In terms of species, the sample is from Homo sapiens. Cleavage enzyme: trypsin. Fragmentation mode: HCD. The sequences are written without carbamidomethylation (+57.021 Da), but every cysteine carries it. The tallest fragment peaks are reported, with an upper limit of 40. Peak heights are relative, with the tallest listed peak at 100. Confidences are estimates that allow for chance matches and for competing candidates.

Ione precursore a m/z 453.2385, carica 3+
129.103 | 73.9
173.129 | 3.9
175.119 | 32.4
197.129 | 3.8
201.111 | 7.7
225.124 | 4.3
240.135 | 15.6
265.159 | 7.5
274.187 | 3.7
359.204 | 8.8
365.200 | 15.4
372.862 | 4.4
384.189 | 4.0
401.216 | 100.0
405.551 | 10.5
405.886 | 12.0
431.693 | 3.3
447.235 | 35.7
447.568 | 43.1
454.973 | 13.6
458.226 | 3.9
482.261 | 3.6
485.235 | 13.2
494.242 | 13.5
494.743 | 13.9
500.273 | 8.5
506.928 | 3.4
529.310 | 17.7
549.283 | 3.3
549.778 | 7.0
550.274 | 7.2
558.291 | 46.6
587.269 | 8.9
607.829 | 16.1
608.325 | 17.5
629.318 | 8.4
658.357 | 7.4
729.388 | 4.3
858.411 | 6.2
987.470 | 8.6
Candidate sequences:
1. [Acetyl]-TVKEEAEKPER - almost certain, 99%
Modified residues: acetylation on the N-terminus; Elemental formula: C57H96N16O22; Monoisotopic mass: 1356.6885 Da; Error: +3.8 ppm; Matched intensity: 75%; Protein: Glucosidase 2 subunit beta (PRKCSH, P14314); Residues: 178-188; Measured neutral mass: 1356.694 Da
Peak assignments:
401.22: y(3)
558.29: y(9)^2+
447.57: parent-NH3^3+
447.24: parent-H2O^3+
175.12: y(1)
529.31: y(4)
608.33: y(10)^2+ isotope
607.83: y(10)^2+
365.20: y(6)^2+
494.74: y(8)^2+ isotope
494.24: y(8)^2+
485.24: y(8)-H2O^2+
405.89: y(10)^3+ isotope
405.55: y(10)^3+
987.47: y(8)
500.27: b(4)
629.32: b(5)
201.11: y(3)^2+
265.16: y(4)^2+
658.36: y(5)
549.78: y(9)-NH3^2+
729.39: y(6)
225.12: b(2)-H2O
384.19: y(3)-NH3
458.23: internal KEEA
482.26: b(4)-H2O
549.28: y(9)-H2O^2+